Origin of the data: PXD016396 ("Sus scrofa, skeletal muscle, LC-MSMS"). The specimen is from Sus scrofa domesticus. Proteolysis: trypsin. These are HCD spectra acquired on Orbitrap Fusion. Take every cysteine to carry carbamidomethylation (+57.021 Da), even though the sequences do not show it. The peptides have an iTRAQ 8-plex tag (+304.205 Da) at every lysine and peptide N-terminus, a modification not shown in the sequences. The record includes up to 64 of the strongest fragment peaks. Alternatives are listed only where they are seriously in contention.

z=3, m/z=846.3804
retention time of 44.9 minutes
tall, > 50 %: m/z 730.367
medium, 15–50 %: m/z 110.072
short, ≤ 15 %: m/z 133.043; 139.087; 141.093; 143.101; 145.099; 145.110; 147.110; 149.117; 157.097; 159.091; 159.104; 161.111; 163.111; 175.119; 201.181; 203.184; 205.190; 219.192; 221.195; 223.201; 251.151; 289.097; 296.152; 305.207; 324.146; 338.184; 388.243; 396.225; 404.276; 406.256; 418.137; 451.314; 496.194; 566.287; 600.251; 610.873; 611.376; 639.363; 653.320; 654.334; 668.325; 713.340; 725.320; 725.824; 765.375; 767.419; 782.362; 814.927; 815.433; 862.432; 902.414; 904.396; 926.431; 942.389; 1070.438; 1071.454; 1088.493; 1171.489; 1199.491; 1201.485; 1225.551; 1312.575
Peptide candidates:
  TCSECQELHWGDPGLQCR 99%
Chemical formula: C97[13C]7H161N32[15N]O35S3 | Monoisotopic mass: 2536.1200 Da | Explained intensity: 60% | Precursor neutral mass: 2536.119 Da | Residues whose order the peaks leave open: G11-D12, P13-C17
Peaks accounted for:
175.12,y1
730.37,y6
902.41,y8
1088.49,y9
1225.55,y10
406.26,b1
566.29,b2
653.32,b3
782.36,b4
942.39,b5
1070.44,b6
1199.49,b7
1312.58,b8
725.32,b9^2+
904.40,b12^2+
713.34,y6-NH3
1071.45,y9-NH3
725.82,y12-NH3^2+
1171.49,a7
251.15,int(LH)
289.10,int(CQ)
324.15,int(HW)
396.23,int(PGLQ)
418.14,int(ECQ)
496.19,int(HWGD)
110.07,imm. H
133.04,imm. C(cam)
159.09,imm. W